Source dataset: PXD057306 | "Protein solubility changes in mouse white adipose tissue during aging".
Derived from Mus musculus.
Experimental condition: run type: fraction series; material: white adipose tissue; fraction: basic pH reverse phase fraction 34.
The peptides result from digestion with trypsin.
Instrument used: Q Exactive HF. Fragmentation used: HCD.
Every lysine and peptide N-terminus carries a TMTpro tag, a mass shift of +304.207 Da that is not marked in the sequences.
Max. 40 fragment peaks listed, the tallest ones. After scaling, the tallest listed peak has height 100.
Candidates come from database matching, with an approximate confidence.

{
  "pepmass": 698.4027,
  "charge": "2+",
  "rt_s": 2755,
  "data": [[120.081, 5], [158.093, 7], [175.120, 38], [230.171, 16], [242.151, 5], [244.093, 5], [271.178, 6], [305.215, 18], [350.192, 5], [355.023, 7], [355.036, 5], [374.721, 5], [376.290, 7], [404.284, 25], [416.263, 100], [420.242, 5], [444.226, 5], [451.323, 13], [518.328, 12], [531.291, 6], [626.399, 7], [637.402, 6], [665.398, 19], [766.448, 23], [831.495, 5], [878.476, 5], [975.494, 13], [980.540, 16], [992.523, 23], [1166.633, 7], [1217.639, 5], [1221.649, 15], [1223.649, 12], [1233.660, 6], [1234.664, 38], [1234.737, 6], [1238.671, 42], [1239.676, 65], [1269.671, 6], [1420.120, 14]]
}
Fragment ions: 175.120 -> y1 | 416.263 -> y3 | 531.291 -> y4 | 878.476 -> y7 | 992.523 -> y8 | 404.284 -> b1 | 518.328 -> b2 | 665.398 -> b3 | 766.448 -> b4 | 980.540 -> b6 | 158.093 -> y1-NH3 | 271.178 -> y2-NH3 | 975.494 -> y8-NH3 | 376.290 -> a1 | 637.402 -> a3 | 242.151 -> int. QI | 244.093 -> int. DQ | 120.081 -> F immonium | 305.215 -> tag ion
Assignment: VNFTVDQIR
How sure: high
Mods: only the fixed ones
Backbone bonds with an ion: 7 of 8
Observed mass: 1394.791 Da